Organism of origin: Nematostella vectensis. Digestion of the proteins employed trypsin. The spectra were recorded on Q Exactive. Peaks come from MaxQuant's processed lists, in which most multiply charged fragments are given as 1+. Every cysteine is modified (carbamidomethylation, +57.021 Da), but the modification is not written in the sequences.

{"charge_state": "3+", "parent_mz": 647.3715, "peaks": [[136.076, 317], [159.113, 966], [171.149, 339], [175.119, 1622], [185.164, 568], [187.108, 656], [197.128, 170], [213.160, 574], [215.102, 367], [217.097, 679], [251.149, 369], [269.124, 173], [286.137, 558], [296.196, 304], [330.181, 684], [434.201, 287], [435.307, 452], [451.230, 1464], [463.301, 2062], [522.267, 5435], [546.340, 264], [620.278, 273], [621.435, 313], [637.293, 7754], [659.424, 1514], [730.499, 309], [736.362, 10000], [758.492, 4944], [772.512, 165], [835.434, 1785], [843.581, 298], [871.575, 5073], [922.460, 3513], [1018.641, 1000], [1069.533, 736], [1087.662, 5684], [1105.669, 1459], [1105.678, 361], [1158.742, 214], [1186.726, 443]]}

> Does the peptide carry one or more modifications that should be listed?
Nope.

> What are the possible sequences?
{"VLIHPVVLFSVVDAFER": "99%"}

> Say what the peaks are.
175.119 y1; 451.230 y3; 522.267 y4; 637.293 y5; 736.362 y6; 835.434 y7; 922.460 y8; 1069.533 y9; 213.160 b2; 463.301 b4; 659.424 b6; 758.492 b7; 871.575 b8; 1018.641 b9; 1105.678 b10; 434.201 y3-NH3; 1087.662 b10-H2O; 1186.726 b11-H2O; 185.164 a2; 435.307 a4; 730.499 a7; 843.581 a8; 159.113 SV-CO internal; 187.108 SV internal; 197.128 PV internal; 215.102 VD internal; 251.149 IH internal; 286.137 VDA internal; 296.196 PVV internal

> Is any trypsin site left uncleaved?
No site was missed.